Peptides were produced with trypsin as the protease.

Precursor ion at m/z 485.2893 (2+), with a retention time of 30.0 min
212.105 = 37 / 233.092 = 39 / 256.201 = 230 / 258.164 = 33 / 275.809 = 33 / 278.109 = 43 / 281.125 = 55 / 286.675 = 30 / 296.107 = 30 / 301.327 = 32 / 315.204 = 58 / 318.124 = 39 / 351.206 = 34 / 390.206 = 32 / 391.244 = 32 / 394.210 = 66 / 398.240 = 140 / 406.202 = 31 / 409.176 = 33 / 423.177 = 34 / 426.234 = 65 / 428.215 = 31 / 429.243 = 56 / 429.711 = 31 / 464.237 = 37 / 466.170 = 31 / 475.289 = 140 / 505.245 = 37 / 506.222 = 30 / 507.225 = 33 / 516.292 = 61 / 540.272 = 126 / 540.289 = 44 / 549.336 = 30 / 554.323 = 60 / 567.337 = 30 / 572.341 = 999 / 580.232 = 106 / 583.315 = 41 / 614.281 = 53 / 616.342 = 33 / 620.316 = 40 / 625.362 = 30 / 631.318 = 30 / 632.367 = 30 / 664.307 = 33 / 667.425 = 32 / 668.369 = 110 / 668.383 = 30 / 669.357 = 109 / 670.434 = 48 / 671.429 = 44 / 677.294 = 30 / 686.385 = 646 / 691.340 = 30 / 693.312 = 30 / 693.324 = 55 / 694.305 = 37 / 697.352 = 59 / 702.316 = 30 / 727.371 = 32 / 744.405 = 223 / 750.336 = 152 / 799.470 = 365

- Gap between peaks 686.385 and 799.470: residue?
  A residue mass of 113.084, that of leucine or isoleucine (L/I), matches the observed gap of 113.085.

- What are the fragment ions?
  475.289 [y4], 572.341 [y5 +P], 286.675 [y5(2+)], 686.385 [y6 +N], 799.470 [y7 +L], 398.240 [b3 +[+57.0215]-LLN], 668.369 [y6-H2O], 669.357 [y6-NH3], 256.201 [a2], 212.105 [int NP], 426.234 [int PSLQ]

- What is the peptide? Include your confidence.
  [+57.0215]-LLNPSLQK
Confidence in the match: fairly confident, 90%